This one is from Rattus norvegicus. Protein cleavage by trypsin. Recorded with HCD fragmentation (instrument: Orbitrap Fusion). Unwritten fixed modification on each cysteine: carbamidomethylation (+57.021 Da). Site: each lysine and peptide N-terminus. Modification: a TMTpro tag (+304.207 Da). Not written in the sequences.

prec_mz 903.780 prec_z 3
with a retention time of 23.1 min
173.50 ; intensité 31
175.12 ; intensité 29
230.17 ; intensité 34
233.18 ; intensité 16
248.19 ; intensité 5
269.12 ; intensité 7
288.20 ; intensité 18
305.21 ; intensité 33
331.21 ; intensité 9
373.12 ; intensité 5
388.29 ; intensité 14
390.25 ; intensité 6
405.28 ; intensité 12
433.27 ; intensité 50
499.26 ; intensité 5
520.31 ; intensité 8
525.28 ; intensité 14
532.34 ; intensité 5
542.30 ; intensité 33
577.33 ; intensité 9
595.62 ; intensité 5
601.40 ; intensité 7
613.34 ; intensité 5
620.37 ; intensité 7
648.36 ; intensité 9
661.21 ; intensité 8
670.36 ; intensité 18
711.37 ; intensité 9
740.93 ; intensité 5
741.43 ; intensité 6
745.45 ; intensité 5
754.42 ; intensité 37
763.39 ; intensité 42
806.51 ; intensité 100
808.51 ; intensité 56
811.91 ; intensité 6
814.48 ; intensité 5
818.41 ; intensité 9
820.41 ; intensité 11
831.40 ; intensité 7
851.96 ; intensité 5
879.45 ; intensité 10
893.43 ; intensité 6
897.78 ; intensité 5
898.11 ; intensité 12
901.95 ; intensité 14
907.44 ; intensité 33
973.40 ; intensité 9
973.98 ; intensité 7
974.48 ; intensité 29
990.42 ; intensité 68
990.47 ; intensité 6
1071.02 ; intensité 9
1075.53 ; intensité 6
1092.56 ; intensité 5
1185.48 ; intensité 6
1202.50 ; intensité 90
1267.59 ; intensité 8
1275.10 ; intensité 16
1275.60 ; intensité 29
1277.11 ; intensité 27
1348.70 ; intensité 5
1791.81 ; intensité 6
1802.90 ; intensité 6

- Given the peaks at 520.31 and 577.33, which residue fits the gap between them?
  Observed 57.02, residue mass 57.02, matched to glycine (G).

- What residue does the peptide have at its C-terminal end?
  Arginine, i.e. R.

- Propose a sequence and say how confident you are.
  QSGADGSPAKPDCCGAPNGVR
Confidence: almost certain, 99%
Not ruled out: nothing close

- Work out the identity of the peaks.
  175.12 [y1]; 331.21 [y3]; 542.30 [y5]; 613.34 [y6]; 670.36 [y7]; 990.42 [y9]; 1202.50 [y11]; 1802.90 [y14]; 901.95 [y14++]; 973.98 [y16++]; 433.27 [b1]; 520.31 [b2]; 577.33 [b3]; 648.36 [b4]; 763.39 [b5]; 820.41 [b6]; 907.44 [b7]; 1075.53 [b9]; 754.42 [b10++]; 525.28 [y5-NH3]; 973.40 [y9-NH3]; 1185.48 [y11-NH3]; 893.43 [y14-NH3++]; 405.28 [a1]; 620.37 [a4]; 879.45 [a7]; 897.78 [precursor-H2O+++]; 898.11 [precursor-NH3+++]; 269.12 [PNG internal]; 373.12 [PDC internal]; 601.40 [PAK internal]; 661.21 [PDCCGA internal]; 305.21 [tag ion]

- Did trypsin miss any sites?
  No missed sites.

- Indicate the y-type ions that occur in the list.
  y1, y3, y5, y6, y7, y9, y11, y14 and y16.

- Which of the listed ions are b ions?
  b1, b2, b3, b4, b5, b6, b7, b9 and b10.

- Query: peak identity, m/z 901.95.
  The peak at m/z 901.95 is y14++: the last 14 residues (PAKPDCCGAPNGVR), charge 2+.